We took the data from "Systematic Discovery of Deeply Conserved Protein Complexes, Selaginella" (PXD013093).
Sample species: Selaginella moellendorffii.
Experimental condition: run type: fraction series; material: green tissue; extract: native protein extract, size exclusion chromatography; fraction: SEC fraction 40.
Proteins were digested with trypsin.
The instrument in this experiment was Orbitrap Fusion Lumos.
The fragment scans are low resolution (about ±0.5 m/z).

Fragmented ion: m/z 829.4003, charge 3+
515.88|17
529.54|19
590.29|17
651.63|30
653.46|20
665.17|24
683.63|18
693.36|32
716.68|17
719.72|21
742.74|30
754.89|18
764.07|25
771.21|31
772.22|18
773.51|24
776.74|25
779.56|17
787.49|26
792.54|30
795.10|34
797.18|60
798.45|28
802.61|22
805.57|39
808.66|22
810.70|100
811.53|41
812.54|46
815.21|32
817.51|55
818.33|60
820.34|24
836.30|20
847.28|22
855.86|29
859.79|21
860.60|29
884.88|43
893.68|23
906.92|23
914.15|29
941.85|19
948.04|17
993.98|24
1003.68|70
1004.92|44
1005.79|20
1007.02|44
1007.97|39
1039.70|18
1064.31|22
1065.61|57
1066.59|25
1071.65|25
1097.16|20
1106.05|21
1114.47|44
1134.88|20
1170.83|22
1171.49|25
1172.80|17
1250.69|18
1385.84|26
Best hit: QGM[+15.9949]GVTGGTPYGFDVGSSDQGLVLK, probability 90%
Modifications: oxidation on M3 | Formula: C107H168N28O38S | Calculated monoisotopic mass: 2485.1795 Da | Error: -0.2 ppm | Matched intensity: 21% | Protein: peptidylprolyl isomerase (SELMODRAFT_75290, D8QQC8) | Protein positions: 71-95 | Observed mass: 2485.179 Da | Stretches of unproven order: Q1-T6, G7-Y11, G12-V15, S18-Q20, G21-V23, L24-K25
Fragment assignments: 1003.68 is y10, 1065.61 is b11, 1114.47 is b23^2, 805.57 is b9 or b17-18^2, 771.21 is b16^2, 742.74 is b15^2, 787.49 is b9-18, 1066.59 is b11 iso1, 1170.83 is b24^2 or y24-18^2, 859.79 is y8, 529.54 is y5, 590.29 is b6